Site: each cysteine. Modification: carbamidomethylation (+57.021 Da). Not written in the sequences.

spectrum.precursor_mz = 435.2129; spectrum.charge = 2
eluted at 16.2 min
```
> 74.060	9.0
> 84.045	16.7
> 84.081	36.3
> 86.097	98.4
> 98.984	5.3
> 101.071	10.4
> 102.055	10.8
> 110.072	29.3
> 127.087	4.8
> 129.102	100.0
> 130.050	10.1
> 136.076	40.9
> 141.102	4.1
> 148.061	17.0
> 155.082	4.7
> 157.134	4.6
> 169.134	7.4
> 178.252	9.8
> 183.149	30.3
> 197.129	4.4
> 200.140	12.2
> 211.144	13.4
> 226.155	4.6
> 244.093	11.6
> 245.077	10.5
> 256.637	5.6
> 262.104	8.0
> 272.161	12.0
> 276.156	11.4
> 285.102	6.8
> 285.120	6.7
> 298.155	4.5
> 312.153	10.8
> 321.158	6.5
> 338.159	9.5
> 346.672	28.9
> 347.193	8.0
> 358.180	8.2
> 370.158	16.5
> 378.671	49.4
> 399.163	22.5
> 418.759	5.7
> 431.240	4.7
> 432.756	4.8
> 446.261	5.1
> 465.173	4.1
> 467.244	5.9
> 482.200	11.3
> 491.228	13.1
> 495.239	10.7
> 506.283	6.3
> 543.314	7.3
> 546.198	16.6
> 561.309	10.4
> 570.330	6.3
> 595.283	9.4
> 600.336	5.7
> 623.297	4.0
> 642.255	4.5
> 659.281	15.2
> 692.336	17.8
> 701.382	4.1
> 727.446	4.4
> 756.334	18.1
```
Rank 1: LPIM(ox)HQD [confident]
Chemical formula: C37H60N10O12S | Precursor error: -0.0 ppm | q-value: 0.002 | Termini: one end was not made by the enzyme | Order not shown by the fragments: Q6-D7
Fragment assignments:
y2	262.104
y3	399.163
y4	546.198
y5	659.281
y6	756.334
y6++	378.671
b2	211.144
y2-H2O	244.093
y2-NH3	245.077
y4-CH4SO	482.200
y5-CH4SO	595.283
y5-NH3	642.255
y6-CH4SO	692.336
y6-CH4SO++	346.672
y6-NH3++	370.158
a2	183.149
int. PIM(ox)	358.180
int. PIM(ox)H	495.239
int. PIM(ox)HQ	623.297
immonium Q-NH3	84.045
immonium L/I	86.097
immonium Q	101.071
immonium H	110.072

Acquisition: Taxonomy: Homo sapiens. For digestion, Glu-C was used. Instrument used: Orbitrap Fusion Lumos. Fragmentation used: HCD.